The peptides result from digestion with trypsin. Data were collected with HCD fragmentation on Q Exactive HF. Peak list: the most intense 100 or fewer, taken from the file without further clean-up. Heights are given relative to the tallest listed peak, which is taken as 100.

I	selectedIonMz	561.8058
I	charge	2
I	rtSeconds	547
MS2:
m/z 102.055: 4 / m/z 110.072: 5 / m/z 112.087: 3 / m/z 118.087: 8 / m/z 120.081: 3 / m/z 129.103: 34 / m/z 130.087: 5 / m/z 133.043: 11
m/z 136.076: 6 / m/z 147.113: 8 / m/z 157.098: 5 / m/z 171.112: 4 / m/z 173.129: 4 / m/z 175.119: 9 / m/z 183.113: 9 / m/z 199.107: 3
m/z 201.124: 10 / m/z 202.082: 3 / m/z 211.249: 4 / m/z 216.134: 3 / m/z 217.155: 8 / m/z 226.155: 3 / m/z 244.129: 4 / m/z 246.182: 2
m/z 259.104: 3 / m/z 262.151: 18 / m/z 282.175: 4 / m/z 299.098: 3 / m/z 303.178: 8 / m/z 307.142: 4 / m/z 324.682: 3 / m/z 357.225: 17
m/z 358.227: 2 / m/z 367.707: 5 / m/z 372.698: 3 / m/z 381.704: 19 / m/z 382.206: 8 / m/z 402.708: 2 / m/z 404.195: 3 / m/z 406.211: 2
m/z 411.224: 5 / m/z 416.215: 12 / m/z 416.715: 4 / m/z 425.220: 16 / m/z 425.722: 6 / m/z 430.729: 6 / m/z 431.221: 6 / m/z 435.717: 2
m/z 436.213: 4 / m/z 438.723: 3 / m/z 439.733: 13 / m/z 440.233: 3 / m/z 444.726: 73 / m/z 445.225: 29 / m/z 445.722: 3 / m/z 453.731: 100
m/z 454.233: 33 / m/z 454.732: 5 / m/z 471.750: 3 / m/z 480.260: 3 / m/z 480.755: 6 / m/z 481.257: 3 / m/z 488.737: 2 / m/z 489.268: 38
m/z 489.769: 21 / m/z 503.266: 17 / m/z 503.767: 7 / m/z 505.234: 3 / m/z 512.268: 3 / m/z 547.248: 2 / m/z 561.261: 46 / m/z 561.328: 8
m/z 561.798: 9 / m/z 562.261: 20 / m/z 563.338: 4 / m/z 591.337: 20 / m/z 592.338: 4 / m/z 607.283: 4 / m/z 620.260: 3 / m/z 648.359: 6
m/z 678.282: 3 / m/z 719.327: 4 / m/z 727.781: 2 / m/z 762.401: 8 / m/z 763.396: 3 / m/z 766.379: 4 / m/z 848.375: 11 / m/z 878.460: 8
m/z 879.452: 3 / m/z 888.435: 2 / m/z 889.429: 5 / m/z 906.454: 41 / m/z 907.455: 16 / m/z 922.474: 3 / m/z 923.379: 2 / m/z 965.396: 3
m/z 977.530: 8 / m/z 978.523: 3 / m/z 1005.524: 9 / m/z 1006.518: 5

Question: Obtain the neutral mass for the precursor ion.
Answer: Neutral mass = 2 × (m/z − 1.00728) = 1121.597 Da.

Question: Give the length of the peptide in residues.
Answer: It has 11 residues.

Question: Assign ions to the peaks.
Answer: y1 +V = 118.087, y2 +V = 217.155, y8 = 766.379, y10 2+ +TR = 512.268, b2 +VT = 201.124, b3 +R = 357.225, b5 +PH = 591.337, b6 +G = 648.359, b6 2+ = 324.682, b7 +N = 762.401, b7 2+ = 381.704, b8 2+ +S = 425.220, b9 +G = 906.454, b9 2+ = 453.731, b10 +V = 1005.524, b10 2+ = 503.266, b2-H2O = 183.113, b7-H2O 2+ = 372.698, b8-H2O 2+ = 416.215, b9-NH3 = 889.429, b9-H2O 2+ = 444.726, a2 = 173.129, a5 = 563.338, a9 = 878.460, a10 = 977.530, int(GV-CO) = 129.103, int(GV) = 157.098, int(NS) = 202.082, int(SGV) = 244.129, int(GNS) = 259.104, immonium H = 110.072, immonium R-NH3 = 112.087, b3 isotope = 358.227, b7 2+ isotope = 382.206, b8-H2O 2+ isotope = 416.715, b8 2+ isotope = 425.722, b9-H2O 2+ isotope = 445.225, b9 2+ isotope = 454.233, b9 2+ 2nd isotope = 454.732, b10 2+ isotope = 503.767, b5 isotope = 592.338, b9 isotope = 907.455

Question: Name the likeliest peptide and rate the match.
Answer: VTRPHGNSGVV
Posterior probability: 99%